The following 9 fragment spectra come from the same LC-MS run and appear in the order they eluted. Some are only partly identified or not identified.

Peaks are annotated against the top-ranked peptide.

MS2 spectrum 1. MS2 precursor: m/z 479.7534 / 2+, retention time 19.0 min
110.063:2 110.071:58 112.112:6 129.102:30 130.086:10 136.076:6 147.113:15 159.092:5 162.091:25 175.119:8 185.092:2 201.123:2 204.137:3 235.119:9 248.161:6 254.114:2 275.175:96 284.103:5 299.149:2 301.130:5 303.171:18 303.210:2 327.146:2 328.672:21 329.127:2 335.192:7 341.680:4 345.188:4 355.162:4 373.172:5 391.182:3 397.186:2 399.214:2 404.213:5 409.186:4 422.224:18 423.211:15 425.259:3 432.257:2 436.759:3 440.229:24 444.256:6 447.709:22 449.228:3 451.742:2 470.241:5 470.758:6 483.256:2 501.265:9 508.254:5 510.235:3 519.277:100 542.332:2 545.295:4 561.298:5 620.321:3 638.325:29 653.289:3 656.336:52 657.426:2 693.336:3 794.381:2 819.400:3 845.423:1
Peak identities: 519.28 y5, 275.18 a2, 110.07 imm(H), 656.34 y6, 129.10 y1-H2O, 638.33 y6-H2O, 440.23 b3, 328.67 y6^2, 422.22 y4, 303.17 b2, 147.11 y1, 130.09 y1-NH3, 235.12 internal HP, 501.27 y5-H2O, 335.19 y3, 112.11 a1, 136.08 imm(Y), 248.16 y2, 404.21 y4-H2O, 301.13 internal YH, 373.17 internal PSST, 409.19 internal HPSS, 693.34 b6-H2O, 819.40 y7, 794.38 b7-H2O, 185.09 internal PS
Proposed peptide: [Delta:H(2)C(2)]-LYHPSSTK
Reliability: medium

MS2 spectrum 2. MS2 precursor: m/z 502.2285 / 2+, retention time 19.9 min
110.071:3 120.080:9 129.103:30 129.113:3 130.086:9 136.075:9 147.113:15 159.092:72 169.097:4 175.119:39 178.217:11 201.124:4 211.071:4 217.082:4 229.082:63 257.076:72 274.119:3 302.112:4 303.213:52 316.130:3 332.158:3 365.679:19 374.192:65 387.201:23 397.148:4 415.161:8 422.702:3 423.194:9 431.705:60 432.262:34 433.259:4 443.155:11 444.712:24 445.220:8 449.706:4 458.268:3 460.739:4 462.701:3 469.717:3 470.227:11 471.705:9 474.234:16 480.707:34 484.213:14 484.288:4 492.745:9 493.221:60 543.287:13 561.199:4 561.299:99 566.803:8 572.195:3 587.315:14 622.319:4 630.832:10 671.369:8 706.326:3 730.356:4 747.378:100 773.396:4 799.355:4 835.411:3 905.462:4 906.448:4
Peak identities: 747.38 y5, 561.30 y4, 257.08 b2, 159.09 imm(W), 374.19 y5^2, 229.08 a2, 431.71 y6^2, 493.22 precursor-H2O^2, 303.21 y2, 175.12 y1, 365.68 y5-NH3^2, 543.29 y4-H2O, 443.16 b3, 423.19 y6-NH3^2, 415.16 a3, 302.11 internal DW, 730.36 y5-NH3, 572.20 b4, 316.13 internal WE, 422.70 y6-H2O^2, 274.12 internal DW-CO, 129.11 imm(R)
Proposed peptide: [Delta:H(2)C(2)]-DDWEEKR
Reliability: fairly high

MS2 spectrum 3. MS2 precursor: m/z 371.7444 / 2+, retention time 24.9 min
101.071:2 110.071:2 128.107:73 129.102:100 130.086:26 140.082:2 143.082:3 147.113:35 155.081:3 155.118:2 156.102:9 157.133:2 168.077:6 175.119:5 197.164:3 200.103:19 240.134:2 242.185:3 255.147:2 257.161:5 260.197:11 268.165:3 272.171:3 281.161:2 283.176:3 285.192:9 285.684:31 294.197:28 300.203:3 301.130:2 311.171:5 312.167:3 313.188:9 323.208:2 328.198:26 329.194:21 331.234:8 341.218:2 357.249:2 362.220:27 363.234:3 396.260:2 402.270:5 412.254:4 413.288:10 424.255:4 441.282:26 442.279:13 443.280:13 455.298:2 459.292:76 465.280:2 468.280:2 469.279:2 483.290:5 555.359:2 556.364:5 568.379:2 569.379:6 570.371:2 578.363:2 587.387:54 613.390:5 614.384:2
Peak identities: 129.10 y1-H2O, 459.29 y5, 128.11 a1, 587.39 y6, 147.11 y1, 285.68 y6-NH3^2, 294.20 y6^2, 130.09 y1-NH3, 328.20 internal KGAA, 200.10 internal GAA, 260.20 y2, 156.10 b1, 313.19 internal GAAL, 331.23 y3, 402.27 y4, 483.29 b5, 257.16 internal KGA, 412.25 b4, 143.08 internal AA, 242.19 y2-H2O, 363.23 precursor-NH3^2, 465.28 b5-H2O, 341.22 b3, 455.30 a5, 578.36 b6-H2O, 323.21 b3-H2O
Proposed peptide: [Acetyl]-IKGAALK
Reliability: fairly high

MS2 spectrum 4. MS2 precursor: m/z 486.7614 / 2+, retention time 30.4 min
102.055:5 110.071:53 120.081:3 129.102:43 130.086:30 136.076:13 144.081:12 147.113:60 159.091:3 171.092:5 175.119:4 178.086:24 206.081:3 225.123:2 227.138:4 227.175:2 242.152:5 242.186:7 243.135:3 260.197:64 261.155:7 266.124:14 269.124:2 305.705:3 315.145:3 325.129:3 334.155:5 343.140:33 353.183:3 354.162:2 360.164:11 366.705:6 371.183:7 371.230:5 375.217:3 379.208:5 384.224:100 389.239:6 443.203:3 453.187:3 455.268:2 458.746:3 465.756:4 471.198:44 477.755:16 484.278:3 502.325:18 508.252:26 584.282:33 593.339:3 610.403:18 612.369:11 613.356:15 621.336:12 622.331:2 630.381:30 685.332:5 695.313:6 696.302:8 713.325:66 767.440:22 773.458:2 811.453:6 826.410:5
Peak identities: 384.22 y6^2, 713.33 b5, 260.20 y2, 147.11 y1, 110.07 imm(H), 471.20 b3, 129.10 y1-H2O, 343.14 b2, 584.28 b4, 130.09 y1-NH3, 630.38 y5, 508.25 internal HQLE, 178.09 a1, 767.44 y6, 502.33 y4, 477.76 precursor-H2O^2, 613.36 y5-NH3, 266.12 internal HQ, 136.08 imm(Y), 612.37 y5-H2O, 696.30 b5-NH3, 242.19 y2-H2O, 389.24 y3, 695.31 b5-H2O, 826.41 b6, 371.23 y3-H2O, 379.21 internal HQL, 102.06 imm(E), 242.15 internal QL, 685.33 a5, 484.28 internal QLEI, 325.13 b2-H2O, 315.15 a2, 243.14 internal LE, 206.08 b1, 453.19 b3-H2O, 375.22 y6-H2O^2, 443.20 a3, 225.12 internal LE-H2O
Proposed peptide: [Acetyl]-YHQLEIK
Reliability: fairly high

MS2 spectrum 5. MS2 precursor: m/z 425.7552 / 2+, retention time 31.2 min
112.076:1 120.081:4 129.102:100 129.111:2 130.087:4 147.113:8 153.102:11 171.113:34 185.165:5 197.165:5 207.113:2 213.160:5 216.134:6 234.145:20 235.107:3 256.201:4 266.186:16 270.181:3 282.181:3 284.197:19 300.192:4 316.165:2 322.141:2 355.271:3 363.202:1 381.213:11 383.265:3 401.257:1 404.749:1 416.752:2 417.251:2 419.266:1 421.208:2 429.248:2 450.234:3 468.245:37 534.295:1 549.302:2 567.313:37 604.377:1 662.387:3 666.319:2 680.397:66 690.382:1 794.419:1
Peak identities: 129.10 y1-H2O, 680.40 y6, 567.31 y5, 468.25 y4, 171.11 b1, 234.15 y2, 284.20 b2, 266.19 b2-H2O, 381.21 y3, 147.11 y1, 216.13 y2-H2O, 185.17 internal LV-CO, 213.16 internal LV, 300.19 internal LVS, 130.09 y1-NH3, 256.20 a2, 120.08 imm(F), 235.11 internal SF, 383.27 b3, 282.18 internal LVS-H2O, 662.39 y6-H2O, 450.23 y4-H2O, 355.27 a3, 322.14 internal SFS, 549.30 y5-H2O, 207.11 internal SF-CO, 421.21 internal VSFS, 416.75 precursor-H2O^2, 363.20 y3-H2O
Proposed peptide: [Acetyl]-KLVSFSK
Reliability: fairly high

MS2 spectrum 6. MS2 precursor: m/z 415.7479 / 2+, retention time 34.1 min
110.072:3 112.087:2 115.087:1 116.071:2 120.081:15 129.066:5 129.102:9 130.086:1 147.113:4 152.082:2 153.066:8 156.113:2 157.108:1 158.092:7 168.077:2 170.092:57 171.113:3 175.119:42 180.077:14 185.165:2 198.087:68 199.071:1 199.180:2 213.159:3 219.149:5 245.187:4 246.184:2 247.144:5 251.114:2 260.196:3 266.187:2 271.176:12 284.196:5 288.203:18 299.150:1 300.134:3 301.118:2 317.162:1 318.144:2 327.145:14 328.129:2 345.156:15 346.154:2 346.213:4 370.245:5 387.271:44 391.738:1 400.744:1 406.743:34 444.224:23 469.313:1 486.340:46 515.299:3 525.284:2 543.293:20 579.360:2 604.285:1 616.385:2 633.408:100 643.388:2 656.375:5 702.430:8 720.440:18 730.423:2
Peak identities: 633.41 y5, 198.09 b2, 170.09 a2, 486.34 y4, 387.27 y3, 175.12 y1, 406.74 precursor-H2O^2, 444.22 b4, 543.29 b5, 288.20 y2, 345.16 b3, 120.08 imm(F), 180.08 b2-H2O, 327.15 b3-H2O, 271.18 y2-NH3, 702.43 y6, 158.09 y1-NH3, 370.25 y3-NH3, 247.14 internal FV, 219.15 internal FV-CO, 656.38 b6, 346.21 internal FVV, 515.30 a5, 213.16 internal VL, 525.28 b5-H2O, 616.39 y5-NH3, 112.09 imm(R-NH3), 185.17 internal VL-CO, 328.13 b3-NH3, 469.31 y4-NH3, 157.11 y1-H2O, 317.16 a3
Proposed peptide: QS[Dehydrated]FVVLR
Reliability: fairly high

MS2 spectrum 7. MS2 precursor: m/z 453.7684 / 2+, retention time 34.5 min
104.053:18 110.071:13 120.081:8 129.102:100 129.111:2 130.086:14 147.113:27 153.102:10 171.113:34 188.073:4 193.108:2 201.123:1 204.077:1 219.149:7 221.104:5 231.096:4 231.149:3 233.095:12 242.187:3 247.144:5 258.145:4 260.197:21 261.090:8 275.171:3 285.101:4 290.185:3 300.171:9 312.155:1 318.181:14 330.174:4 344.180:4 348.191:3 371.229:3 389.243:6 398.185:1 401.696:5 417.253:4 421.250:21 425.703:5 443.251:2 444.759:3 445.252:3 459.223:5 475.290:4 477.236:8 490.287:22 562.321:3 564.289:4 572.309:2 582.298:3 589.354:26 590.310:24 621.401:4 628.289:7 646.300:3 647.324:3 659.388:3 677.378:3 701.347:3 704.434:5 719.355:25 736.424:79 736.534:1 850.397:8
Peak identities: 129.10 y1-H2O, 736.42 y6, 171.11 b1, 147.11 y1, 589.35 y5, 490.29 y4, 260.20 y2, 130.09 y1-NH3, 318.18 b2, 300.17 b2-H2O, 477.24 internal FVTE, 120.08 imm(F), 219.15 internal FV-CO, 389.24 y3, 247.14 internal FV, 344.18 internal TEL, 231.10 internal TE, 417.25 b3, 371.23 y3-H2O, 242.19 y2-H2O, 444.76 precursor-H2O^2, 445.25 precursor-NH3^2, 348.19 internal FVT, 290.19 a2, 443.25 internal VTEL, 201.12 internal VT
Proposed peptide: [Acetyl]-KFVTELK
Reliability: fairly high

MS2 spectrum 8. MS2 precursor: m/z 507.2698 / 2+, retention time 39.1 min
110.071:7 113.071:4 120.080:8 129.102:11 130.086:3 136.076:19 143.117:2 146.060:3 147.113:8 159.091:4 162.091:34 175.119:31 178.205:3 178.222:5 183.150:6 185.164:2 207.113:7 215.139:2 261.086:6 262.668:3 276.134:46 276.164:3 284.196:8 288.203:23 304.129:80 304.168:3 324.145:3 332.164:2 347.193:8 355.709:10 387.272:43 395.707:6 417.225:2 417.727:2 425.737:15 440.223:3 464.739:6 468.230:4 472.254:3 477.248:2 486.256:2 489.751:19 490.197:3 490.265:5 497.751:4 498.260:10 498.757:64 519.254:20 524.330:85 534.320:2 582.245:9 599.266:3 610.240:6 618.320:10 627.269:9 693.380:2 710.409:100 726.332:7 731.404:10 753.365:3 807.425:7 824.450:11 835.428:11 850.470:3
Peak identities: 710.41 y5, 524.33 y4, 304.13 b2, 498.76 precursor-NH3^2, 276.13 a2, 387.27 y3, 162.09 a1, 175.12 y1, 288.20 y2, 136.08 imm(Y), 824.45 y6, 355.71 y5^2, 498.26 precursor-H2O^2, 627.27 b4, 347.19 y5-NH3^2, 110.07 imm(H), 807.43 y6-NH3, 726.33 b5, 610.24 b4-NH3, 159.09 imm(W), 262.67 y4^2, 324.15 internal WH, 693.38 y5-NH3
Proposed peptide: [Delta:H(2)C(2)]-YNWHVLR
Reliability: fairly high

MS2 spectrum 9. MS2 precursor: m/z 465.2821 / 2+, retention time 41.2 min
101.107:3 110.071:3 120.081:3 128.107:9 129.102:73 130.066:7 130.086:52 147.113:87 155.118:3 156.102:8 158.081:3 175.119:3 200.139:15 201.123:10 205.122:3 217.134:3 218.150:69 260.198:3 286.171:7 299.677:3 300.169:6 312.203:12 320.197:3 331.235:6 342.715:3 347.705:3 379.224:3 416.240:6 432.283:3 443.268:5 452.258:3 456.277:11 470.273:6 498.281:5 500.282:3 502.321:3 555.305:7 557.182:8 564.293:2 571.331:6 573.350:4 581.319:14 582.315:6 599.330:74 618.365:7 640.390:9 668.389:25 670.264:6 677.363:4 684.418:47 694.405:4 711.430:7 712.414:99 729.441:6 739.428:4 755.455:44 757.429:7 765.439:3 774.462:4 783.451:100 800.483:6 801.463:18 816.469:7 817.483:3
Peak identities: 783.45 b6, 712.41 b5, 147.11 y1, 599.33 b4, 129.10 y1-H2O, 218.15 y2, 130.09 y1-NH3, 684.42 a5, 755.46 a6, 200.14 y2-H2O, 581.32 b4-H2O, 312.20 b2, 456.28 precursor-H2O^2, 201.12 y2-NH3, 128.11 a1, 156.10 b1, 757.43 y6-NH3, 618.37 y5, 331.24 y3, 300.17 b4^2, 571.33 a4, 498.28 b3, 694.41 b5-H2O, 774.46 y6, 101.11 imm(K), 765.44 b6-H2O, 432.28 y4, 347.71 b5-H2O^2, 379.22 y6-NH3^2
Proposed peptide: [Acetyl]-LRWTIAK
Reliability: fairly high

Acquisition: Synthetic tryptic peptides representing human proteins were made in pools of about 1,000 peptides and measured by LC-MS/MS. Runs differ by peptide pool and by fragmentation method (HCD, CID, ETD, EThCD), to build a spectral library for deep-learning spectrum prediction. For these measurements the instrument was Orbitrap Fusion ETD and fragmentation was done by HCD. Source: synthetic peptides.